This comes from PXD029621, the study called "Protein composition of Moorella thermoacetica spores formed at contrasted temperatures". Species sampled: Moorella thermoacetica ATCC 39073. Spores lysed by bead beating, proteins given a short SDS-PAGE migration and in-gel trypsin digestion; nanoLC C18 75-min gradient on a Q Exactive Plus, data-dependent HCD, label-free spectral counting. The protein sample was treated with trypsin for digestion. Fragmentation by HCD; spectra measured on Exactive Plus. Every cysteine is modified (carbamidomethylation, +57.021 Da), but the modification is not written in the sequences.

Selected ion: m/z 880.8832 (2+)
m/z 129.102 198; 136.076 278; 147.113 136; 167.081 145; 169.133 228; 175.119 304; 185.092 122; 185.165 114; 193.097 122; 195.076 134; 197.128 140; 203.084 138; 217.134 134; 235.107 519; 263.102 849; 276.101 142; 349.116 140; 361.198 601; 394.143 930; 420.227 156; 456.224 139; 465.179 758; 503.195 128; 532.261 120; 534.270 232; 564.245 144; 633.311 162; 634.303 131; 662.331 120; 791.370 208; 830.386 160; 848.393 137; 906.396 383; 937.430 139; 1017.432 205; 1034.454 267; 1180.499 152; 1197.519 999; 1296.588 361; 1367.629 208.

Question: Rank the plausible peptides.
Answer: DFMAVYQDEQNCLK
Match confidence: high

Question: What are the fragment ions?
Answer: 129.102 = y1-H2O, 136.076 = imm(Y), 147.113 = y1, 203.084 = internal-MA, 235.107 = a2, 263.102 = b2, 394.143 = b3, 420.227 = y3, 465.179 = b4, 534.270 = y4, 564.245 = b5, 662.331 = y5, 791.370 = y6, 906.396 = y7, 1017.432 = y8-NH3, 1034.454 = y8, 1180.499 = y9-NH3, 1197.519 = y9, 1296.588 = y10, 1367.629 = y11

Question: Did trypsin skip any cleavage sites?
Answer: None.

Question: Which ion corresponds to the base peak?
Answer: Ion y9 is the peak at m/z 1197.519: the last 9 residues (YQDEQNCLK), charge 1+.

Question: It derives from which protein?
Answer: Coat F (Moth_1782, Q2RHK6), residues 41 to 54 (not unique: other genes encoding it, 1).